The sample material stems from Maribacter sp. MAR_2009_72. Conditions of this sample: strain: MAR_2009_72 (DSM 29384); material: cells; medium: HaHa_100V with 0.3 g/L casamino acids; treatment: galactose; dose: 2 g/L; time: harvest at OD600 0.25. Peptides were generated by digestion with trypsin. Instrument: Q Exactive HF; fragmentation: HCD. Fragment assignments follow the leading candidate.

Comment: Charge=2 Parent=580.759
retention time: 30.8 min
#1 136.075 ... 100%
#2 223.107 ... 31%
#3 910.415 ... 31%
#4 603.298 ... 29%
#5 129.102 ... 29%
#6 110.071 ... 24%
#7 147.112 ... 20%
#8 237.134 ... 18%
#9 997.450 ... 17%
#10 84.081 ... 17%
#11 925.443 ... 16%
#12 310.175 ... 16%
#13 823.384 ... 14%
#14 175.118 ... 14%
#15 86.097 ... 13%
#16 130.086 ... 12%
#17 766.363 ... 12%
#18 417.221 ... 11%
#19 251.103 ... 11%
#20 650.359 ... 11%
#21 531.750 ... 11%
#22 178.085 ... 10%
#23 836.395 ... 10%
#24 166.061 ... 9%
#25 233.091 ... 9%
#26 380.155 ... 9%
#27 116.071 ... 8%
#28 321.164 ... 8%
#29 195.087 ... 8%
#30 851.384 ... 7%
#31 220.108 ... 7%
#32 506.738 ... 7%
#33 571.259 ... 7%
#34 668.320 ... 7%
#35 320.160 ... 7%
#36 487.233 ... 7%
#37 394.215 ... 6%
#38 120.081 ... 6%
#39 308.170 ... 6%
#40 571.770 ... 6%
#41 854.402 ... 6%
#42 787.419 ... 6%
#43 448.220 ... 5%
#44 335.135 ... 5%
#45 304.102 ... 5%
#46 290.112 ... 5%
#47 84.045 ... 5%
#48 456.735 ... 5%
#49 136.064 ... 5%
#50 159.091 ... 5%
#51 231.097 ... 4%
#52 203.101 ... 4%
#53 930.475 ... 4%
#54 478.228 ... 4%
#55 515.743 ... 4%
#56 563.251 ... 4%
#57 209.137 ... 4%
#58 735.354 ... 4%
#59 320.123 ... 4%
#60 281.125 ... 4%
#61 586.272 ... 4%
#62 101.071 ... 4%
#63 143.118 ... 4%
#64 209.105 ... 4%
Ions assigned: 84.045 [imm Q-NH3]; 101.071 [imm Q]; 136.075 [imm Y]; 159.091 [imm W]; 175.118 [y1]; 223.107 [a2]; 233.091 [b2-H2O]; 251.103 [b2]; 320.123 [b3-H2O]; 417.221 [y3]; 586.272 [y4-NH3]; 603.298 [y4]; 766.363 [y5]; 823.384 [y6]; 910.415 [y7]; 997.450 [y8]
Best match: YSSGYWQNR [99%]
PTMs: none; Molecular formula: C52H69N15O16; Backbone bonds with an ion: 7 of 8; Neutral mass: 1159.503 Da; Residues the ladder does not order: Q7-N8